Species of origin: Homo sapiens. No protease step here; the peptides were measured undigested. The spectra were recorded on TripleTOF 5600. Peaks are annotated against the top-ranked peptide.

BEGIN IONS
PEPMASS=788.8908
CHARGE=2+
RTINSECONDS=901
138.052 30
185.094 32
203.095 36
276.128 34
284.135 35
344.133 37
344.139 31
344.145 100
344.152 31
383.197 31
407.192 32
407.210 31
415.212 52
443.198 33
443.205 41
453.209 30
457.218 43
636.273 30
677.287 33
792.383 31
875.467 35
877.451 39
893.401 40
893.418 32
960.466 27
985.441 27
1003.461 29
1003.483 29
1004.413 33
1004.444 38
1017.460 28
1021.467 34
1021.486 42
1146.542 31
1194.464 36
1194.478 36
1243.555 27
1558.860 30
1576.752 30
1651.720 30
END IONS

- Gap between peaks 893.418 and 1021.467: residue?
  Peak-to-peak difference 128.049; matches glutamine (Q), residue mass 128.059.

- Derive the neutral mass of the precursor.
  The expression (m/z − 1.00728) × 2 evaluates to 1575.767 Da.

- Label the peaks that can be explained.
  344.145 -> b3 | 407.210 -> y4 | 415.212 -> a4 | 443.205 -> b4 | 636.273 -> y6 | 792.383 -> y8 | 893.418 -> y9 | 1003.461 -> y10-H2O | 1004.444 -> y10-NH3 | 1021.467 -> y10 | 1576.752 -> prec

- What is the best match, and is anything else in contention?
  1. LDDVIQTGVDNPGHP	99%

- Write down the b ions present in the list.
  b3 and b4.

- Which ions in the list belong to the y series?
  y4, y6, y8, y9 and y10.

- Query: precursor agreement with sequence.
  The error is +9.0 ppm relative to the theoretical m/z of 788.8837.

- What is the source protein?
  Creatine kinase B-type (CKB, P12277), residues 53 to 67.